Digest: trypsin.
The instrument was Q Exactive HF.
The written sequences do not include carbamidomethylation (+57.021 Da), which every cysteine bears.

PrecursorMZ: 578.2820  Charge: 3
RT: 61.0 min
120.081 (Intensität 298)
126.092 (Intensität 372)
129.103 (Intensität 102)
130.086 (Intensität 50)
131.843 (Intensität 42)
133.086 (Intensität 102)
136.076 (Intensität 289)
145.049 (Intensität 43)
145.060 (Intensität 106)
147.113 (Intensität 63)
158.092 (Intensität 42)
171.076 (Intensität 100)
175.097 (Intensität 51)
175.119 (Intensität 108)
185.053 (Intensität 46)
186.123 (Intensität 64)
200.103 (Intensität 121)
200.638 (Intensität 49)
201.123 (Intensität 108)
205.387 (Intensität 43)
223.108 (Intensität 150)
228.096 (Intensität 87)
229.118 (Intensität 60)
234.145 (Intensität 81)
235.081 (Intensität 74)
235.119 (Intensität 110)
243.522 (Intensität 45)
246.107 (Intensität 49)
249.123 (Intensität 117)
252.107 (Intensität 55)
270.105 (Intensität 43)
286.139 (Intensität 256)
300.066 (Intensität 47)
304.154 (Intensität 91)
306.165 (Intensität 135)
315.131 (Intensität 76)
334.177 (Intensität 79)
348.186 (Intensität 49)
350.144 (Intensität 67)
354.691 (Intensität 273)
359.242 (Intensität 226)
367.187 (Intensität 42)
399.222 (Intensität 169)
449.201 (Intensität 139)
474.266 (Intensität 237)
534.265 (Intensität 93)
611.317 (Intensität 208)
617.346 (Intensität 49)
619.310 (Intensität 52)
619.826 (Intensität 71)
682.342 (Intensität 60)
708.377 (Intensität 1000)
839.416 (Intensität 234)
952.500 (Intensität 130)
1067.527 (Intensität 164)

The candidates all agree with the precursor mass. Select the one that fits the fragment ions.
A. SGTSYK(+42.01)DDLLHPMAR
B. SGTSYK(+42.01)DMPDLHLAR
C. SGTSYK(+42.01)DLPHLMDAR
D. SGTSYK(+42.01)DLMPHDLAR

Pick D, SGTSYK(+42.01)DLMPHDLAR. Matched b and y fragment ions: 8 for A, 8 for B, 8 for C and 13 for D.

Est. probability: 99%
Peak annotations: 126.092 -> Imm-K(ac)-NH3, 136.076 -> Imm-Y, 145.060 -> b2, 158.092 -> y1-NH3, 175.119 -> y1, 201.123 -> int DL-CO, 228.096 -> b3-H2O, 229.118 -> int DL, 235.119 -> int PH, 246.107 -> b3, 286.139 -> int K(+42.01)D, 306.165 -> y5++, 315.131 -> b4-H2O, 334.177 -> int YK(+42.01), 350.144 -> int PHD, 354.691 -> y6++, 359.242 -> y3, 399.222 -> int K(+42.01)DL, 449.201 -> int YK(+42.01)D, 474.266 -> y4, 534.265 -> y9++, 611.317 -> y5, 708.377 -> y6, 839.416 -> y7, 952.500 -> y8, 1067.527 -> y9